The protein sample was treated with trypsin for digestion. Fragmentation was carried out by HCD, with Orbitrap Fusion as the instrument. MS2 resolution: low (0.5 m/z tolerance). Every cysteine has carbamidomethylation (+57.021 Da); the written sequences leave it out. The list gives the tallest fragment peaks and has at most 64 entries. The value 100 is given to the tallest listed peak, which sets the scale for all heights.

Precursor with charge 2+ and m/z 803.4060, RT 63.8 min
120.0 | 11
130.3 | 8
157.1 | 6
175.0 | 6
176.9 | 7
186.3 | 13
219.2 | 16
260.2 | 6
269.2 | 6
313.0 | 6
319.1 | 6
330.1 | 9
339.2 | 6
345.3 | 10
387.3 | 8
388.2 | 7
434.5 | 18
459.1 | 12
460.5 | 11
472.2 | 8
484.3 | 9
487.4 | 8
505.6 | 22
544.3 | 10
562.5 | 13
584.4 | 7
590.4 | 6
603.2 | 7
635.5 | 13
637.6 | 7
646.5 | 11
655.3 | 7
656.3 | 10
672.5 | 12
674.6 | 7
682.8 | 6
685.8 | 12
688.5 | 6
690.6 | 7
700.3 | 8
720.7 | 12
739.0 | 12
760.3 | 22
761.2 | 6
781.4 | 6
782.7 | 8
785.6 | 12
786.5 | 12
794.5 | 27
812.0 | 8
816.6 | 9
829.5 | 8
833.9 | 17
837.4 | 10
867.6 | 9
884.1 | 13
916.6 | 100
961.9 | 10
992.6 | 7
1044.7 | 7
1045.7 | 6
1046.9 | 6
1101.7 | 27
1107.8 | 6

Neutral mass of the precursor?
The neutral mass is 1604.797 Da, from (m/z − 1.00728) × 2.

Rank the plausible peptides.
FATNAGQPVAELMTR
Posterior probability: 0.99

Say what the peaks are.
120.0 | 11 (none)
130.3 | 8 (none)
157.1 | 6 (none)
175.0 | 6 (none)
176.9 | 7 (none)
186.3 | 13 (none)
219.2 | 16 (b2)
260.2 | 6 (none)
269.2 | 6 (none)
313.0 | 6 (none)
319.1 | 6 (none)
330.1 | 9 (none)
339.2 | 6 (none)
345.3 | 10 (none)
387.3 | 8 (none)
388.2 | 7 (none)
434.5 | 18 (b4)
459.1 | 12 (y8^2)
460.5 | 11 (none)
472.2 | 8 (none)
484.3 | 9 (none)
487.4 | 8 (b5-H2O)
505.6 | 22 (b5)
544.3 | 10 (b6-H2O)
562.5 | 13 (b6)
584.4 | 7 (none)
590.4 | 6 (none)
603.2 | 7 (none)
635.5 | 13 (none)
637.6 | 7 (none)
646.5 | 11 (none)
655.3 | 7 (none)
656.3 | 10 (none)
672.5 | 12 (b7-H2O)
674.6 | 7 (none)
682.8 | 6 (none)
685.8 | 12 (none)
688.5 | 6 (none)
690.6 | 7 (b7)
700.3 | 8 (none)
720.7 | 12 (y6)
739.0 | 12 (none)
760.3 | 22 (none)
761.2 | 6 (none)
781.4 | 6 (none)
782.7 | 8 (none)
785.6 | 12 (none)
786.5 | 12 (none)
794.5 | 27 (parent-H2O^2)
812.0 | 8 (none)
816.6 | 9 (none)
829.5 | 8 (none)
833.9 | 17 (none)
837.4 | 10 (none)
867.6 | 9 (none)
884.1 | 13 (none)
916.6 | 100 (y8)
961.9 | 10 (none)
992.6 | 7 (none)
1044.7 | 7 (y9)
1045.7 | 6 (none)
1046.9 | 6 (none)
1101.7 | 27 (y10)
1107.8 | 6 (none)

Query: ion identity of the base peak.
m/z 916.6 represents y8, namely the last 8 residues (PVAELMTR), charge 1+.

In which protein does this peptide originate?
Inosine-5'-monophosphate dehydrogenase (guaB, A0A1S1P243), residues 150 to 164.

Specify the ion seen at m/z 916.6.
Ion: y8. m/z: 916.6. Corresponds to the last 8 residues (PVAELMTR), charge 1+.